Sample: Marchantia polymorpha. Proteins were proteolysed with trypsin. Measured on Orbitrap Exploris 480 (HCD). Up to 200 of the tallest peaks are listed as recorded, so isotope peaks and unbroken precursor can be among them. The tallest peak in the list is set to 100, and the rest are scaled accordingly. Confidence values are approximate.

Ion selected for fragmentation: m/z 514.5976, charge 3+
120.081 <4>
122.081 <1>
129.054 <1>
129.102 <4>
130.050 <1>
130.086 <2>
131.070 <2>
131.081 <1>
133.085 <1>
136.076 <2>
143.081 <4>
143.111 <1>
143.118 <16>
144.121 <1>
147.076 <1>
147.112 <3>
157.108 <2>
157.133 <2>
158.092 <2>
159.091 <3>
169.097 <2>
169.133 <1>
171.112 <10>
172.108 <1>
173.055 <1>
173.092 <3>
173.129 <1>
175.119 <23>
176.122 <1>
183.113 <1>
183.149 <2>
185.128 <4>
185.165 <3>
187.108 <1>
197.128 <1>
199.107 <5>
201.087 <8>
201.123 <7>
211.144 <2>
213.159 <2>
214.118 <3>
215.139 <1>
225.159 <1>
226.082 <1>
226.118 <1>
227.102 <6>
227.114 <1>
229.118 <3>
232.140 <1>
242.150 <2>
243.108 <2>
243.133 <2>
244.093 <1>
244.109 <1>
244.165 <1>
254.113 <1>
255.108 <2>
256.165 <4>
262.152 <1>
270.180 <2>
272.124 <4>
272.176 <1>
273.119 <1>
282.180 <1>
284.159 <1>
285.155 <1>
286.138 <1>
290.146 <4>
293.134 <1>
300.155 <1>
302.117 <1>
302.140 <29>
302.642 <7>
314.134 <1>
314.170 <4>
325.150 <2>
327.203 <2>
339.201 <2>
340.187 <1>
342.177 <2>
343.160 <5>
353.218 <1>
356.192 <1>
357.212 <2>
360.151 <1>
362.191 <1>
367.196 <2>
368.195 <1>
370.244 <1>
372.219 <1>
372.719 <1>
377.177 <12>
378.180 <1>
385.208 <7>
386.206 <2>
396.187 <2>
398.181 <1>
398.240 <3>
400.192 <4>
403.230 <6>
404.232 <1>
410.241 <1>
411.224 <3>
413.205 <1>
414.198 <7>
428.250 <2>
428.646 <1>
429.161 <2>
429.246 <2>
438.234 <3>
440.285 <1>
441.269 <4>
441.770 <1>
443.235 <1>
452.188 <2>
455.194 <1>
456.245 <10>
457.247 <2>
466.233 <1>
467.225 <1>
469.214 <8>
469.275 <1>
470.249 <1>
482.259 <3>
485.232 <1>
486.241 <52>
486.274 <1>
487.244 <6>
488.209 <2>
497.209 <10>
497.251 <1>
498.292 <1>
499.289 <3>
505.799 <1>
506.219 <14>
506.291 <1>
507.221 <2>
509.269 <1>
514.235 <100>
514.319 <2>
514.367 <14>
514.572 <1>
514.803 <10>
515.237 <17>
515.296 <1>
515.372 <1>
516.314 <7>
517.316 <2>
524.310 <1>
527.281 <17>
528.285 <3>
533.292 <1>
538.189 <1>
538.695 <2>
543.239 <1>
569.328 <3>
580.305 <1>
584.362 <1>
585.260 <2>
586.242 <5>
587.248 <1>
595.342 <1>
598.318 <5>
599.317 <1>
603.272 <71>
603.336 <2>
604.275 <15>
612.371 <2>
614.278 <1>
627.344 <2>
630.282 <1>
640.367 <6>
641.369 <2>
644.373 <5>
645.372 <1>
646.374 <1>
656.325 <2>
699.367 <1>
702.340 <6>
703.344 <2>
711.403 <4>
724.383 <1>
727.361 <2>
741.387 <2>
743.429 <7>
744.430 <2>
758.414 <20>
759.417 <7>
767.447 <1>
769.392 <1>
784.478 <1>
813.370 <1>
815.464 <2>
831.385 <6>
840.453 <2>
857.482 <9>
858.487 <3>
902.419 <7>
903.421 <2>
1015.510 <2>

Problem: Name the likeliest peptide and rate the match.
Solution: AAIEAAIAEVPESDR
Confidence in the match: very high

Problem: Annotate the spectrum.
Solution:
  603.272 y5
  302.140 y5++
  175.119 y1
  527.281 b6
  604.275 y5 iso1
  506.219 y4
  377.177 y3
  456.245 b5
  201.087 int. EA
  201.123 int. EV-CO
  902.419 y8
  385.208 b4
  302.642 y5++ iso1
  702.340 y6
  640.367 b7
  831.385 y7
  227.102 int. PE
  343.160 y6-NH3++
  199.107 int. PE-CO
  586.242 y5-NH3
  290.146 y2
  185.128 int. AI
  256.165 b3
  314.170 int. AIE
  143.081 b2
  272.124 int. EAA
  711.403 b8
  499.289 a6
  173.092 int. EA-CO
  438.234 b5-H2O
  528.285 b6 iso1
  229.118 int. EV
  157.108 y1-H2O
  727.361 y14-NH3++
  157.133 int. AI-CO
  488.209 y4-H2O
  243.133 int. IE
  327.203 int. AAIA
  429.161 int. PESD
  641.369 b7 iso1
  585.260 y5-H2O
  428.250 a5
  507.221 y4 iso1
  367.196 b4-H2O
  903.421 y8 iso1
  1015.510 y9
  158.092 y1-NH3
  457.247 b5 iso1
  840.453 b9
  357.212 a4
  612.371 a7
  703.344 y6 iso1
  314.134 int. PES
  169.133 int. VP-CO
  509.269 b6-H2O
  813.370 y7-H2O
  587.248 y5-NH3 iso1
  360.151 y3-NH3
  176.122 y1 iso1
  293.134 y5-H2O++
  197.128 int. VP
  254.113 int. EAA-H2O
  378.180 y3 iso1
  273.119 y2-NH3
  413.205 int. VPES
  215.139 int. IE-CO
  300.155 int. AEV

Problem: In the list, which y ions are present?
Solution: y1, y2, y3, y4, y5, y6, y7, y8 and y9.

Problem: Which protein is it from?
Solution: Uncharacterized protein (AXG93_399s1250, A0A176WL04), residues 859 to 873.

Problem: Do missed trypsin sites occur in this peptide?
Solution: Count: 0.

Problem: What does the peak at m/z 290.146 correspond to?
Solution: m/z 290.146: y2, the last 2 residues (DR), charge 1+.